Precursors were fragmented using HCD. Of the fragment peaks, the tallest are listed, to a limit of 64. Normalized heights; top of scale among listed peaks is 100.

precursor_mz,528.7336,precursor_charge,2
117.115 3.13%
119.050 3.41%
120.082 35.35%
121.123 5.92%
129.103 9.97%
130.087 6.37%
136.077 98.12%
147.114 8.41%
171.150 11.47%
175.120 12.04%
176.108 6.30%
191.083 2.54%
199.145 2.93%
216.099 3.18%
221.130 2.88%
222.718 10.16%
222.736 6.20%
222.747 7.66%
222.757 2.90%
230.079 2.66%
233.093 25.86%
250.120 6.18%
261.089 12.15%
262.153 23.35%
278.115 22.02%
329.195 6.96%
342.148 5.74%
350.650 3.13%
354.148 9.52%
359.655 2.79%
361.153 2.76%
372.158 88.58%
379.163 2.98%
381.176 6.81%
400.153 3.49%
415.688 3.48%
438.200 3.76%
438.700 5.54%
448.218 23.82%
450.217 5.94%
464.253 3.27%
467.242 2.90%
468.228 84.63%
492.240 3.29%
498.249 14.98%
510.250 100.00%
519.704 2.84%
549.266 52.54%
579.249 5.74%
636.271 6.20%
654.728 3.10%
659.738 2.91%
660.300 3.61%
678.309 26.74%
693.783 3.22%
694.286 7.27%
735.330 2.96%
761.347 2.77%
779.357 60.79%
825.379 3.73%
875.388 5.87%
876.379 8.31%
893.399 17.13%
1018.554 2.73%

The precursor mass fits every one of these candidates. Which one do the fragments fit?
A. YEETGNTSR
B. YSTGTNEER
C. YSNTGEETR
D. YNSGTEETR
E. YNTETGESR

E
Counting the matched b and y ions gives 3 for A, 2 for B, 2 for C, 4 for D and 9 for E.

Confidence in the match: 99%
What each peak is: 136.077 = imm Y | 779.357 = y7+ | 549.266 = y5+ | 678.309 = y6+ | 448.218 = y4+ | 262.153 = y2+ | 278.115 = b2+ | 893.399 = y8+ | 261.089 = b2-NH3+ | 175.120 = y1+ | 876.379 = y8-NH3+ | 381.176 = y7-H2O++ | 250.120 = a2+ | 875.388 = y8-H2O+ | 438.200 = y8-H2O++ | 660.300 = y6-H2O+ | 216.099 = y4-NH3++ | 379.163 = b3+ | 761.347 = y7-H2O+ | 361.153 = b3-H2O+